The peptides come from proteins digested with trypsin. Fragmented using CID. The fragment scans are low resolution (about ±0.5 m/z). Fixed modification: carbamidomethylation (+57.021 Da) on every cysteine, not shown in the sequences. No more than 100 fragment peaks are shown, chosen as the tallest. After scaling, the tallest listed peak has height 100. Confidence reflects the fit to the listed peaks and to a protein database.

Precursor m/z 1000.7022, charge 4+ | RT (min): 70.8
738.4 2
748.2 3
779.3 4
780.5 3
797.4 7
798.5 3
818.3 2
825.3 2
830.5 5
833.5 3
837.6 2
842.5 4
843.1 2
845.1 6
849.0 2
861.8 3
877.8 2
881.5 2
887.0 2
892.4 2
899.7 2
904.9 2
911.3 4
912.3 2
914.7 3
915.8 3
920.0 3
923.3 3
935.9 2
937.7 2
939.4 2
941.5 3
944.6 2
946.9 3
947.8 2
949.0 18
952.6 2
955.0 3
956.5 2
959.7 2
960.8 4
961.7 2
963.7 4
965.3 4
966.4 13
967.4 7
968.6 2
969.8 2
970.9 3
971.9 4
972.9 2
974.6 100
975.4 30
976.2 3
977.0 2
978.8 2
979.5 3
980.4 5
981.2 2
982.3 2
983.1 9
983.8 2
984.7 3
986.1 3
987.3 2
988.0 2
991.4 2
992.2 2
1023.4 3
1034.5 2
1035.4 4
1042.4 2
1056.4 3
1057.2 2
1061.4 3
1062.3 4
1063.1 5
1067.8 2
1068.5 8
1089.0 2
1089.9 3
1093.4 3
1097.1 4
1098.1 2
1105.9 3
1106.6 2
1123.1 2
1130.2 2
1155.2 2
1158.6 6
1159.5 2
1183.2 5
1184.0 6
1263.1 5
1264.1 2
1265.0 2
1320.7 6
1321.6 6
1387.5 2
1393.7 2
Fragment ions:
797.4 → b7
798.5 → b7+i
Best hit: EVVKEVITSDDGSDCGDATELDISHSFSGSLDELSER via the M+1 peak
P(correct): 0.35